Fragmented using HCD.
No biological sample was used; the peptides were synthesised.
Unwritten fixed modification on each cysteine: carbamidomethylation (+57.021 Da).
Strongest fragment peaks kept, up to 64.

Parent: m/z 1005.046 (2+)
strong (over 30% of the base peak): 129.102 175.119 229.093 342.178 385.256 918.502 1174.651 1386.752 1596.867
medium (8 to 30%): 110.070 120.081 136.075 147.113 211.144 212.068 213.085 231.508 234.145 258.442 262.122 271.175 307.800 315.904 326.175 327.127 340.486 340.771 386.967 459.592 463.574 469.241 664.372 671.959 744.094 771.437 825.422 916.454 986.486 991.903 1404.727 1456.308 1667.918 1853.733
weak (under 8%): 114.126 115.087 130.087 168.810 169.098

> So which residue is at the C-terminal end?
Arginine, written R.

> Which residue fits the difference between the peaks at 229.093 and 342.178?
The match is leucine or isoleucine (L/I): gap 113.085, residue mass 113.084.

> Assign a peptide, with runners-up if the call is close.
NNLAPLPDQKFLSGEPLR
Assignment confidence: 99%
Lower-ranked matches: nothing close

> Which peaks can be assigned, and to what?
120.081 → Imm-F
169.098 → int AP
175.119 → y1
211.144 → int PL
212.068 → b2-NH3
213.085 → int PD
229.093 → b2
271.175 → y2-NH3
342.178 → b3
385.256 → y3
469.241 → int PDQK
771.437 → y7
918.502 → y8
1174.651 → y10
1386.752 → y12
1596.867 → y14
1667.918 → y15